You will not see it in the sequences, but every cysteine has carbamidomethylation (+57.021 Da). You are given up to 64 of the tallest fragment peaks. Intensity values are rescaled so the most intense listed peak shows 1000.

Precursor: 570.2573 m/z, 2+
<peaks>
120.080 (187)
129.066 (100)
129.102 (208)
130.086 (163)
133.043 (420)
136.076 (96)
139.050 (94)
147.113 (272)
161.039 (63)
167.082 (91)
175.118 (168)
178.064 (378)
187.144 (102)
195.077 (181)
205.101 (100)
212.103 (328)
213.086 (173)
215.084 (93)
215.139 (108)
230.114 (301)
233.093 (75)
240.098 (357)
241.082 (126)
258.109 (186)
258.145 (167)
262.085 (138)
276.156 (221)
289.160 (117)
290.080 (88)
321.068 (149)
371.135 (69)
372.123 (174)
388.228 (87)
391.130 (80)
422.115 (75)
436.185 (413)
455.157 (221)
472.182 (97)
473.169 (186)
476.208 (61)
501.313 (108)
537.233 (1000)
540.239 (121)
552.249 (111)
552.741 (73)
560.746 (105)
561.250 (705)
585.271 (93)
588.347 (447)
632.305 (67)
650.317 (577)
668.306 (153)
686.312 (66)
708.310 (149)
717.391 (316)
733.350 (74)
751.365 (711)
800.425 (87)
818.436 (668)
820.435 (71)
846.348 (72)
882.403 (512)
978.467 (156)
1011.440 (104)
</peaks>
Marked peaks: 147.11: y1 +K, 276.16: y2 +E, 436.19: y3 +C, 537.23: y4 +T, 650.32: y5 +L, 751.37: y6 +T, 882.40: y7 +M, 1011.44: y8 +E, 258.11: b2 +QE, 129.10: y1-H2O, 130.09: y1-NH3, 258.15: y2-H2O, 632.31: y5-H2O, 733.35: y6-H2O, 240.10: b2-H2O, 241.08: b2-NH3, 371.14: b3-H2O, 372.12: b3-NH3, 472.18: b4-H2O, 473.17: b4-NH3, 585.27: b5-H2O, 686.31: b6-H2O, 846.35: b7-H2O, 230.11: a2, 561.25: prec-H2O 2+, 187.14: int. TL-CO, 205.10: int. MT-CO, 215.08: int. MT-H2O, 215.14: int. TL, 233.09: int. MT, 262.09: int. TC, 290.08: int. CE, 391.13: int. TCE, 133.04: Imm-C(cam)
Hits: {"QEMTLTCEK": 0.99}
Modified residues: only the fixed ones
Precursor error: +0.2 ppm
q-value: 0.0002
Protein's organism: Homo sapiens
Measured neutral mass: 1138.500 Da
Order not shown by the fragments: none

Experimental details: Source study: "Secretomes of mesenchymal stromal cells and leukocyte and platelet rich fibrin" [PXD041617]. The material is from Homo sapiens. Experimental condition: material: L-PRF conditioned medium; extract: conditioned medium, 3 kDa ultrafiltration. Proteins were proteolysed with trypsin. Measured on LTQ Orbitrap Elite (HCD).